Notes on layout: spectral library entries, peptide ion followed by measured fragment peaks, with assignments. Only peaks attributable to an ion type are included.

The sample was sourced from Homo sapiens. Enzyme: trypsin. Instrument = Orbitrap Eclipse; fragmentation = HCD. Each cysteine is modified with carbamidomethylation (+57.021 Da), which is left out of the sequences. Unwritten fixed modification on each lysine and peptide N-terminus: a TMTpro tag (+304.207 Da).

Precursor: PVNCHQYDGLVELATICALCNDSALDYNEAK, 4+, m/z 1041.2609
110.07 10 imm H
136.08 10 imm Y
204.08 11 internal-CA-CO
232.07 11 internal-CA
274.12 11 internal-IC
275.08 12 internal-NC
305.21 17 intact tag
345.16 17 internal-ICA
390.11 11 internal-CND
451.32 49 y1
456.74 16 b5²⁺
501.34 14 b2
520.77 55 b6²⁺
522.36 43 y2
602.30 23 b7²⁺
615.38 12 b3
651.40 15 y3
659.81 48 b8²⁺
688.32 96 b9²⁺
744.86 78 b10²⁺
765.44 21 y4
775.41 14 b4
785.39 10 b11-H2O²⁺
794.40 51 b11²⁺
858.92 100 b12²⁺
912.47 15 b5
915.46 30 b13²⁺
928.50 16 y5
950.98 9 b14²⁺
992.50 24 b15-H2O²⁺
993.00 33 b15-NH3²⁺
1043.53 18 y6
1156.61 8 y7
Match probability: 0.99

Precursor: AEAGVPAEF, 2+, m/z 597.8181
120.08 22 imm F
166.09 15 y1
277.12 47 y2-H2O
295.13 5 y2
298.14 43 internal-PAE
305.21 23 intact tag
348.26 8 a1
376.25 15 b1
463.22 14 y4
505.29 18 b2
576.33 15 b3
633.35 100 b4
704.42 27 a5
732.42 62 b5
Match probability: 0.99